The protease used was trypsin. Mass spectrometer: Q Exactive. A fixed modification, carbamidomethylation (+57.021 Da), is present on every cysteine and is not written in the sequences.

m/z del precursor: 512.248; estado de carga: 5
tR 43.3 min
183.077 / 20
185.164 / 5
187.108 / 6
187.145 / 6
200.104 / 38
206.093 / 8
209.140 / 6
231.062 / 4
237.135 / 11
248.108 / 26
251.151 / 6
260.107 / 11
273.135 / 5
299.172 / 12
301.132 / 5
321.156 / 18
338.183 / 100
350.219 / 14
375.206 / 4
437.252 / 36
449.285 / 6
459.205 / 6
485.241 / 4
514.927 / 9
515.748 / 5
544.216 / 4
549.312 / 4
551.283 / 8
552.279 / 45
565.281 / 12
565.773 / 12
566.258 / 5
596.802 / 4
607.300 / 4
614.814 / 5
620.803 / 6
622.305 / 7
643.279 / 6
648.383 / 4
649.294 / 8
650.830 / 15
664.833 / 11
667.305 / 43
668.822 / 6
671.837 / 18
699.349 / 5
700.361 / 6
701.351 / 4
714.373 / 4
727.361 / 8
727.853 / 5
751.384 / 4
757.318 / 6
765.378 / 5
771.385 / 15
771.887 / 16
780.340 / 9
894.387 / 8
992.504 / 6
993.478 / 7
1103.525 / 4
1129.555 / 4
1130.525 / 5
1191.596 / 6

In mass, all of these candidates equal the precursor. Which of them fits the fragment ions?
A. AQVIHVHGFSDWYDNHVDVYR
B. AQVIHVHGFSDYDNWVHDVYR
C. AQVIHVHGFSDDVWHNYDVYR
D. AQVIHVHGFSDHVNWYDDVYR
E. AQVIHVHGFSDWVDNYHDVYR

D

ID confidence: very strong, 99%
Fragment assignments: y2 = 338.183; y4 = 552.279; y5 = 667.305; b2 = 200.104; y3 = 437.252; b2-NH3 = 183.077; y2-NH3 = 321.156; b14++ iso1 = 771.887; b14++ = 771.385; internal VIH = 350.219; b3 = 299.172; b12++ = 664.833; internal HV = 237.135; y5-H2O = 649.294; internal IH = 251.151; b11 = 1191.596; internal HV-CO = 209.140; internal VIHV = 449.285; internal NW-CO = 273.135; internal NW = 301.132; internal DD = 231.062; b6 = 648.383; b5 = 549.312